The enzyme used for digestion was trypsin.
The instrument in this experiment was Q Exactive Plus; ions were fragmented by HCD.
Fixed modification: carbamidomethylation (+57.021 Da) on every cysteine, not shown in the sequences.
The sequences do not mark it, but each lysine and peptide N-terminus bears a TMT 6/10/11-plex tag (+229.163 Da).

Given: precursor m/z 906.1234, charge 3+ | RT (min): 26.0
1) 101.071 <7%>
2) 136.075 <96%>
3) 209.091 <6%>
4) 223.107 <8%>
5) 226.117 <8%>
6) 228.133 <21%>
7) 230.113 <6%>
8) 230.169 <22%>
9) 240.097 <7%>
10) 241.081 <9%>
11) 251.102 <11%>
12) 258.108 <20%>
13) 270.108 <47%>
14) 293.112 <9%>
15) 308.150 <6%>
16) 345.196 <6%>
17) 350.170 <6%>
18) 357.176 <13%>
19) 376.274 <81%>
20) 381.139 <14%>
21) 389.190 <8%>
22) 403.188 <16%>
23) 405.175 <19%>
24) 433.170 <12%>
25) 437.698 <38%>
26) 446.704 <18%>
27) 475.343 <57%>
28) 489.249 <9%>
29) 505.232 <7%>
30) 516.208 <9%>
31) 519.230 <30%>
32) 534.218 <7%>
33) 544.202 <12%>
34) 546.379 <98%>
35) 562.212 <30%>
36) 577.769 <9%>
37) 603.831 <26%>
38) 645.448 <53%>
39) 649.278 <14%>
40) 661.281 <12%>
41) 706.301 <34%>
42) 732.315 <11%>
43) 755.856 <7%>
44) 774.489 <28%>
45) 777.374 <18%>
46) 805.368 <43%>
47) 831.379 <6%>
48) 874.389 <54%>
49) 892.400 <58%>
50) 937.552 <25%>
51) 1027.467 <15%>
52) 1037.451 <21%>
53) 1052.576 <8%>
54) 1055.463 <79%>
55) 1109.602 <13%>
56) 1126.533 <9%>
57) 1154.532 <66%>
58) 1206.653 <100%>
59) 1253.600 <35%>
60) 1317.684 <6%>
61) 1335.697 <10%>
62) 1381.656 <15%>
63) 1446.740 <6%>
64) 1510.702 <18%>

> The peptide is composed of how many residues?
Length: 21 residues.

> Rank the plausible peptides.
DGSCGVSYVVQEPGDYEVAVK
Certainty: 99%

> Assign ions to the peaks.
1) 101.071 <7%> immonium Q
2) 136.075 <96%> immonium Y
3) 209.091 <6%> n/a
4) 223.107 <8%> int SY-CO
5) 226.117 <8%> n/a
6) 228.133 <21%> int VQ
7) 230.113 <6%> int QE-CO
8) 230.169 <22%> cleaved tag
9) 240.097 <7%> int QE-H2O
10) 241.081 <9%> n/a
11) 251.102 <11%> int SY
12) 258.108 <20%> int QE
13) 270.108 <47%> int PGD
14) 293.112 <9%> int YE
15) 308.150 <6%> n/a
16) 345.196 <6%> b1+
17) 350.170 <6%> int VSY
18) 357.176 <13%> int VQE
19) 376.274 <81%> y1+
20) 381.139 <14%> n/a
21) 389.190 <8%> n/a
22) 403.188 <16%> n/a
23) 405.175 <19%> n/a
24) 433.170 <12%> int PGDY
25) 437.698 <38%> n/a
26) 446.704 <18%> n/a
27) 475.343 <57%> y2+
28) 489.249 <9%> b3+
29) 505.232 <7%> n/a
30) 516.208 <9%> n/a
31) 519.230 <30%> n/a
32) 534.218 <7%> n/a
33) 544.202 <12%> n/a
34) 546.379 <98%> y3+
35) 562.212 <30%> int PGDYE
36) 577.769 <9%> n/a
37) 603.831 <26%> y9++
38) 645.448 <53%> y4+
39) 649.278 <14%> b4+
40) 661.281 <12%> int PGDYEV
41) 706.301 <34%> b5+
42) 732.315 <11%> n/a
43) 755.856 <7%> n/a
44) 774.489 <28%> y5+
45) 777.374 <18%> a6+
46) 805.368 <43%> b6+
47) 831.379 <6%> n/a
48) 874.389 <54%> b7-H2O+
49) 892.400 <58%> b7+
50) 937.552 <25%> y6+
51) 1027.467 <15%> a8+
52) 1037.451 <21%> b8-H2O+
53) 1052.576 <8%> y7+
54) 1055.463 <79%> b8+
55) 1109.602 <13%> y8+
56) 1126.533 <9%> a9+
57) 1154.532 <66%> b9+
58) 1206.653 <100%> y9+
59) 1253.600 <35%> b10+
60) 1317.684 <6%> y10-H2O+
61) 1335.697 <10%> y10+
62) 1381.656 <15%> b11+
63) 1446.740 <6%> n/a
64) 1510.702 <18%> b12+

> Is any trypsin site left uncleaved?
Zero missed sites.

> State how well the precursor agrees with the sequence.
Error in ppm: +0.6 (calculated m/z 906.1229).

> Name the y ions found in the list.
y1, y2, y3, y4, y5, y6, y7, y8, y9 and y10.

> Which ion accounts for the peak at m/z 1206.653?
m/z 1206.653 = y9+; the last 9 residues (PGDYEVAVK), charge 1+.